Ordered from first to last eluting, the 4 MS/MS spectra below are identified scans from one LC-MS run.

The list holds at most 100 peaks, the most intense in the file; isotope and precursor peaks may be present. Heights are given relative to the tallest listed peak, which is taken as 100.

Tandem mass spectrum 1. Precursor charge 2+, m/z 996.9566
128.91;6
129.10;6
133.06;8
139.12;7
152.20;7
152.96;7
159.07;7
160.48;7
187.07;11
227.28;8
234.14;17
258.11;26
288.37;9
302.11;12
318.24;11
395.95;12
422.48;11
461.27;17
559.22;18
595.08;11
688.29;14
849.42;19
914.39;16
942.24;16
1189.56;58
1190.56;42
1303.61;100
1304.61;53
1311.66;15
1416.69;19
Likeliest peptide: GEAAM(+15.99)TINGPWSWDNLSK
Conf.: 90%
Runners-up: n/a
PTMs: oxidation on M5
Molecular formula: C87H129N23O29S
Protein's organism: Candidatus Thiodictyon
Order not shown by the fragments: G1-E2, A4-T6, G9-W11, S12-D14, N15-L16, S17-K18
Marked peaks: 129.10 -> y1-H2O, 159.07 -> a2, 187.07 -> b2, 234.14 -> y2, 258.11 -> b3, 302.11 -> internal-WD, 461.27 -> y4, 559.22 -> b6-H2O, 849.42 -> y7, 1189.56 -> y10, 1190.56 -> y10 isotope, 1303.61 -> y11, 1304.61 -> y11 isotope, 1416.69 -> y12

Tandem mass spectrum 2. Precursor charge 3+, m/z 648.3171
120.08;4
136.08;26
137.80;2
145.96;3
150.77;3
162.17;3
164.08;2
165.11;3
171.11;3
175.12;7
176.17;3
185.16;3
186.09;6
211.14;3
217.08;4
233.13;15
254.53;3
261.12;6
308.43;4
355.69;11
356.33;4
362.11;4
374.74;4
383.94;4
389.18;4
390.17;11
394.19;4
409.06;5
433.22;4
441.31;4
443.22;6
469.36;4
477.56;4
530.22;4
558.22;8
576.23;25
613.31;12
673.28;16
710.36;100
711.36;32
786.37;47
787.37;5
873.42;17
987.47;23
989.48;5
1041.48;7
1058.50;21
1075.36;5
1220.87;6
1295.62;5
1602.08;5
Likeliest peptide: M(+15.99)LEADPLVANYPYQFR
Conf.: 99%
Runners-up: n/a
PTMs: oxidation on M1
Molecular formula: C89H131N21O26S
Protein's organism: Candidatus Thiodictyon
Order not shown by the fragments: M1-L2, A4-D5, Y13-F15
Marked peaks: 120.08 -> imm. F, 136.08 -> imm. Y, 171.11 -> internal-VA, 175.12 -> y1, 186.09 -> internal-AN, 211.14 -> internal-PL, 233.13 -> a2, 261.12 -> b2, 355.69 -> y5++, 389.18 -> internal-PYQ, 390.17 -> b3, 433.22 -> y3-NH3, 558.22 -> b5-H2O, 576.23 -> b5, 613.31 -> y4, 673.28 -> b6, 710.36 -> y5, 711.36 -> y5 isotope, 786.37 -> b7, 787.37 -> b7 isotope, 873.42 -> y6, 987.47 -> y7, 1041.48 -> y8-NH3, 1058.50 -> y8

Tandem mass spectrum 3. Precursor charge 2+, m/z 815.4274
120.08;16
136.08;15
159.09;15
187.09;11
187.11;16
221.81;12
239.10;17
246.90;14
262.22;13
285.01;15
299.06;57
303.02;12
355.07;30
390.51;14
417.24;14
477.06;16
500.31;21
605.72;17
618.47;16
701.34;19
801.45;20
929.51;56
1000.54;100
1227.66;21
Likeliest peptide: TDSVNLAQEAIAEIR
Conf.: 90%
Runners-up: n/a
PTMs: none
Molecular formula: C68H116N20O26
Protein's organism: Candidatus Thiodictyon
Order not shown by the fragments: T1-V4, N5-L6, E9-A12, E13-R15
Marked peaks: 187.11 -> internal-SV, 417.24 -> y3, 701.34 -> b7, 801.45 -> y7, 929.51 -> y8, 1000.54 -> y9, 1227.66 -> y11

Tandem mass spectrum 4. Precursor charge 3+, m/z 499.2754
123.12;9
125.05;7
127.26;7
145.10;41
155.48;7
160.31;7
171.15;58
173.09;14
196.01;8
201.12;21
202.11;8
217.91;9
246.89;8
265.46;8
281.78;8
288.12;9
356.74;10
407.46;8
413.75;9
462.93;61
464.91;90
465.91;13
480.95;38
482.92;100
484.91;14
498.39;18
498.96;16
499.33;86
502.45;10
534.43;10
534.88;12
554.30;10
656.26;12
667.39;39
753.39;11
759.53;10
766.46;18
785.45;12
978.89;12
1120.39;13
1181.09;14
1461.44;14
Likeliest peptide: TADIESLVLEHLR
Conf.: 90%
Runners-up: n/a
PTMs: none
Molecular formula: C65H110N18O22
Protein's organism: Candidatus Thiodictyon
Order not shown by the fragments: T1-A2, I4-L7, E10-R13
Marked peaks: 145.10 -> a2, 173.09 -> b2, 288.12 -> b3, 554.30 -> y4, 667.39 -> y5, 766.46 -> y6

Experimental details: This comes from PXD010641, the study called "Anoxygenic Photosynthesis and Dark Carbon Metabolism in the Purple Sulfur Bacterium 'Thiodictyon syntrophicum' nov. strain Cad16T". Sample from Candidatus Thiodictyon syntrophicum str. Cad16. Conditions of this sample: strain: Cad16T; genome: GCA_002813775.1; material: cells from in situ dialysis bag culture; medium: autotrophic Pfennig's medium II; setting: Lake Cadagno chemocline, in situ. Protease: trypsin. MS2 spectra: HCD, acquired on Q Exactive.